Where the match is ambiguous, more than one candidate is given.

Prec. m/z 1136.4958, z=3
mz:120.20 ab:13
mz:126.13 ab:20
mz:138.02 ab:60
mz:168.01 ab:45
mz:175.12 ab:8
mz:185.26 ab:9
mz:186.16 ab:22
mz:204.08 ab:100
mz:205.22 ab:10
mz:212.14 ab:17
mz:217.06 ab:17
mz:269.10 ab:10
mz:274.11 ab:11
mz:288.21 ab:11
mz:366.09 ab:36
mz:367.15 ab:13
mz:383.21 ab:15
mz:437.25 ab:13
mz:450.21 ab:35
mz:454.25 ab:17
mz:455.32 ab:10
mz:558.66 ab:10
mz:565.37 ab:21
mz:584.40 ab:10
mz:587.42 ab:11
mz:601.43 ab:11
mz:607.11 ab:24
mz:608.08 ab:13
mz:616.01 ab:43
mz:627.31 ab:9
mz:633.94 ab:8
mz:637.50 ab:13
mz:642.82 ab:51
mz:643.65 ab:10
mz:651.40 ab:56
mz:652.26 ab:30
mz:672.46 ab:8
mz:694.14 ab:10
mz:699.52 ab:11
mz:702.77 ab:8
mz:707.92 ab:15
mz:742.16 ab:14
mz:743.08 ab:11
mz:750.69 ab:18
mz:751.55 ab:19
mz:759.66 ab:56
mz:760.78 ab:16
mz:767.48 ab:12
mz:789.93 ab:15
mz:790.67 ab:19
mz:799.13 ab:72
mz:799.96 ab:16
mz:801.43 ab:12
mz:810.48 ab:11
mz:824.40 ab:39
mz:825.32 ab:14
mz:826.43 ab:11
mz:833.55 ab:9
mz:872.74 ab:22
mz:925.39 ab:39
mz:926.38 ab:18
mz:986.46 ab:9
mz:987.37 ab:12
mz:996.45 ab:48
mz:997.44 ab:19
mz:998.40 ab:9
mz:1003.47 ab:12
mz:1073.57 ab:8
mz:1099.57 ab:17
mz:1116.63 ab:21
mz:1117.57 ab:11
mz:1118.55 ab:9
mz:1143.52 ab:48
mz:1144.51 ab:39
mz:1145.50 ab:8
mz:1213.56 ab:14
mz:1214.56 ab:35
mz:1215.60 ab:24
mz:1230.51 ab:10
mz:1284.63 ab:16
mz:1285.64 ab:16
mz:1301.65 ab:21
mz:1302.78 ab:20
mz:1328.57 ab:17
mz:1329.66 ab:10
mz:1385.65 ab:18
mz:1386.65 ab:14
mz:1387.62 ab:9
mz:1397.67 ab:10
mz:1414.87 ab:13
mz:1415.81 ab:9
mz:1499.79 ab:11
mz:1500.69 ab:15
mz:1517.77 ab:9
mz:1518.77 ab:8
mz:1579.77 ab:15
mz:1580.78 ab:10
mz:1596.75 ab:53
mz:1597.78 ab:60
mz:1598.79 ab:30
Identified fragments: 120.20 Imm-F; 175.12 y1; 212.14 b2-H2O; 450.21 y4; 565.37 y5; 616.01 b11²⁺; 651.40 b12²⁺; 672.46 b6; 707.92 b13²⁺; 759.66 b14²⁺; 767.48 y7; 799.13 y16²⁺; 801.43 b7; 824.40 y8; 825.32 y8 isotope; 872.74 y17²⁺; 925.39 y9; 926.38 y9 isotope; 986.46 b9-NH3; 996.45 y10; 1003.47 b9; 1116.63 b10; 1117.57 b10 isotope; 1143.52 y11; 1144.51 y11 isotope; 1213.56 b11-NH3; 1214.56 y12; 1215.60 y12 isotope; 1230.51 b11; 1284.63 b12-NH3; 1301.65 b12; 1302.78 b12 isotope; 1328.57 y13; 1329.66 y13 isotope; 1385.65 y14; 1386.65 y14 isotope; 1397.67 b13-NH3; 1499.79 y15 or b14-H2O; 1500.69 b14-NH3; 1517.77 b14; 1518.77 b14 isotope; 1596.75 y16; 1597.78 y16 isotope
Rank 1: QTFTGHESDINAICFFPNGNAFATGSDDATCR (99%)
PTMs: none
Chemical formula: C145H211N41O51S2
Calculated mass: 3406.4619 Da
Precursor mass error: +1.1 ppm
Matched intensity: 52%
Cleavages seen: 21 of 31
Source protein: Guanine nucleotide-binding protein G(I)/G(S)/G(T) subunit beta-1 (Gnb1, P62874)
Protein positions: 220-251
Protein's organism: Mus musculus

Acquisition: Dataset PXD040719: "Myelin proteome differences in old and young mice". Derived from Mus musculus. Experimental condition: strain: C57BL/6J; material: sciatic nerve myelin fraction (pooled nerves); extract: myelin isolated by sucrose gradient ultracentrifugation. Enzyme used for proteolysis: trypsin. Precursors were fragmented using HCD; instrument: Orbitrap Fusion Lumos. Fragments were measured at unit resolution, so match them within 0.5 m/z.